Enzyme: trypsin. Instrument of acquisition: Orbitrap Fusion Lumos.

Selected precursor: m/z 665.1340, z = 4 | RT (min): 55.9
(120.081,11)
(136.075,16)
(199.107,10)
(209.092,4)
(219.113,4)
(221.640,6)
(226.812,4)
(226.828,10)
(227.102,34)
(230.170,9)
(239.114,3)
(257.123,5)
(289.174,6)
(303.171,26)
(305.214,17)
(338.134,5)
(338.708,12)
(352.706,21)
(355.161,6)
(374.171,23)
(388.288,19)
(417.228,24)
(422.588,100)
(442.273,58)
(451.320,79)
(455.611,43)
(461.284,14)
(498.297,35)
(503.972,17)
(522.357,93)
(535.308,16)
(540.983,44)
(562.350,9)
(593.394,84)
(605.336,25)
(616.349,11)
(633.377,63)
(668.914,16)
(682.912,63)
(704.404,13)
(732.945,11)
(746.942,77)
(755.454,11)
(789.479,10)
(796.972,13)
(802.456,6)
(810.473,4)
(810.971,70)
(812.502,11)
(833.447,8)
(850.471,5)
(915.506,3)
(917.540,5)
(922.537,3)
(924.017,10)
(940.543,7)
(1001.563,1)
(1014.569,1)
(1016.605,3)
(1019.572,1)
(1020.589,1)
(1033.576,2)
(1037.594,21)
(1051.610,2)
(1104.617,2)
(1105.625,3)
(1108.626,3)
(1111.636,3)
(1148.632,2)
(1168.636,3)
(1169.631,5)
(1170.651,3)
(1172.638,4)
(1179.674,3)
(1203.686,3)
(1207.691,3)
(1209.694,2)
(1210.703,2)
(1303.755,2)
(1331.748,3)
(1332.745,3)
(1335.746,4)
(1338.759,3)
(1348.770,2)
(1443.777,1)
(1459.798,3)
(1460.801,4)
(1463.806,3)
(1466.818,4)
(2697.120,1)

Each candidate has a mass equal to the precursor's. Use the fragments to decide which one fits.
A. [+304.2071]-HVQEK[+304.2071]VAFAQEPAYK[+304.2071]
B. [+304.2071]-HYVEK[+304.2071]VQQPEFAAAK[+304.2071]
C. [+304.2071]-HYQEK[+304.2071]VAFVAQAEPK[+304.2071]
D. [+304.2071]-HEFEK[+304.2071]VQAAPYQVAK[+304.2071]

B. The b and y ions that match come to 4 for A, 24 for B, 6 for C and 5 for D.

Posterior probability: 99%
Ion assignments: {"Imm-F": 120.081, "Imm-Y": 136.075, "PE-CO internal": 199.107, "PE-H2O internal": 209.092, "FA internal": 219.113, "b1(2+)": 221.640, "PE internal": 227.102, "QQ internal": 257.123, "b2(2+)": 303.171, "tag ion": 305.214, "b3(2+)": 352.706, "QPE internal": 355.161, "PEF internal": 374.171, "b4(2+)": 417.228, "b5(3+)": 422.588, "b1": 442.273, "y1": 451.320, "b6(3+)": 455.611, "b7(3+)": 498.297, "y2": 522.357, "b8(3+)": 540.983, "EK[+304.2071] internal": 562.350, "y3": 593.394, "b2": 605.336, "b10(3+)": 616.349, "b5(2+)": 633.377, "b6(2+)": 682.912, "b3": 704.404, "b7(2+)": 746.942, "EK[+304.2071]VQ internal": 789.479, "b8-NH3(2+)": 802.456, "b8(2+)": 810.971, "b4": 833.447, "b10-NH3(2+)": 915.506, "y6-H2O": 922.537, "b10(2+)": 924.017, "y6": 940.543, "y7": 1037.594, "y14(2+)": 1108.626, "y8-NH3": 1148.632}